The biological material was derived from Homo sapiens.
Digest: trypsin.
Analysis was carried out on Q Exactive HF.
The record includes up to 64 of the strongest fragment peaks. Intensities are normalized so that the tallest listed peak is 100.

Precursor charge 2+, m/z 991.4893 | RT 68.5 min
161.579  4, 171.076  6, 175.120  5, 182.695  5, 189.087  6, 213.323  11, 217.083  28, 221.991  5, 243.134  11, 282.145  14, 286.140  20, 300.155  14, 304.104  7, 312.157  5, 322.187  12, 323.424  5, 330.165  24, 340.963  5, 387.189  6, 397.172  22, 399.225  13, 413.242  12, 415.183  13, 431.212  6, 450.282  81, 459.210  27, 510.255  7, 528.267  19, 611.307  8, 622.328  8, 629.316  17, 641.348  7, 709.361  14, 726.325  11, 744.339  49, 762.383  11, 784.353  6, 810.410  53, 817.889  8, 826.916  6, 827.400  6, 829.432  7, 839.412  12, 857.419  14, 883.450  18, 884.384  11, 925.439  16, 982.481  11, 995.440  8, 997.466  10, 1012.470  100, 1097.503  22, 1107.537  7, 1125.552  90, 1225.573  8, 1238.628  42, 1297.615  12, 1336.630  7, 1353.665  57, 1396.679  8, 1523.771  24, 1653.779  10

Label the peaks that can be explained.
y3: 450.282
y5: 622.328
y6: 709.361
y7: 810.410
y8: 925.439
y9: 1012.470
y10: 1125.552
y11: 1238.628
y12: 1353.665
y13: 1523.771
y13^2: 762.383
y14^2: 826.916
y15^2: 883.450
b2: 217.083
b3: 330.165
b4: 459.210
b5: 629.316
b6: 744.339
b7: 857.419
y9-NH3: 995.440
y10-H2O: 1107.537
y12-NH3: 1336.630
b3-H2O: 312.157
b5-H2O: 611.307
b6-H2O: 726.325
b7-H2O: 839.412
a2: 189.087
a4: 431.212
a7: 829.432
precursor-H2O^2: 982.481
LE internal: 243.134
EK(+42.01)-H2O internal: 282.145
K(+42.01)D internal: 286.140
EK(+42.01) internal: 300.155
EK(+42.01)D-H2O internal: 397.172
K(+42.01)DI internal: 399.225
LEK(+42.01) internal: 413.242
EK(+42.01)D internal: 415.183
DLEK(+42.01) internal: 528.267

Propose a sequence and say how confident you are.
TDLEK(+42.01)DIISDTSGDFRK (secure, 99%)

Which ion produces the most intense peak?
m/z 1012.470 is due to y9, that is, the last 9 residues (SDTSGDFRK), charge 1+.

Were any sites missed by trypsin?
Yes, 1; the enzyme did not cut after R16.

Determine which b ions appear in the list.
b2, b3, b4, b5, b6 and b7.